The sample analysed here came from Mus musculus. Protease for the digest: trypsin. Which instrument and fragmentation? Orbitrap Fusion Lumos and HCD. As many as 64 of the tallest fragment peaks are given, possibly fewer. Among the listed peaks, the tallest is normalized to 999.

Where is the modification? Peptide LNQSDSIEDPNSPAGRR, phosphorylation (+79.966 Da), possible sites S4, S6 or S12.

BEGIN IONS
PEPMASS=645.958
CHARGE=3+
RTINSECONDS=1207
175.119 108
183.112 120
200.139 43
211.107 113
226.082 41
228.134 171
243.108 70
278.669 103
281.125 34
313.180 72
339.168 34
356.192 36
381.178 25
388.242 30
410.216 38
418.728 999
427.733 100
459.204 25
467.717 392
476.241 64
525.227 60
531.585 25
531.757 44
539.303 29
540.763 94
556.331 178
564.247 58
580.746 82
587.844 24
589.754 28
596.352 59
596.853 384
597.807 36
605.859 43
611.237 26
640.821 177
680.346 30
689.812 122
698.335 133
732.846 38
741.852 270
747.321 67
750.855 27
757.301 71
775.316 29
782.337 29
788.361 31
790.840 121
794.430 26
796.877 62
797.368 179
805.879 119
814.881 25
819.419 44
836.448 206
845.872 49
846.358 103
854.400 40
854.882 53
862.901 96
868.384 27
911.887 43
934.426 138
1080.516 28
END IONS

The modification is on S12: LNQSDSIEDPNS(ph)PAGRR. On the basis of y8^2 at 467.717, y9^2 at 525.227 and y8 at 934.426, the site that fits is S12, not S6. Placement on S12 fits y8^2 at 467.717, y12^2 at 689.812 and y8 at 934.426; placement on S4 does not.

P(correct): 99%
Matched peaks:
175.119 y1
200.139 a2
211.107 b2-17
228.134 b2
243.108 internal NQ
278.669 y5^2
313.180 y6-98^2
339.168 b3-17
356.192 b3
388.242 y3
418.728 y8-98^2
459.204 y8-17^2
467.717 y8^2
476.241 y9-98^2
525.227 y9^2
539.303 y5-17
540.763 y10-98^2
556.331 y5
580.746 y10-18^2
589.754 y10^2
640.821 y12-98^2
689.812 y12^2
698.335 y13-98^2
741.852 y14-98^2
747.321 y13^2
790.840 y14^2
805.879 y15-98^2
836.448 y8-98
845.872 y15-18^2
846.358 y15-17^2
862.901 y16-98^2
911.887 y16^2
934.426 y8
1080.516 y10-98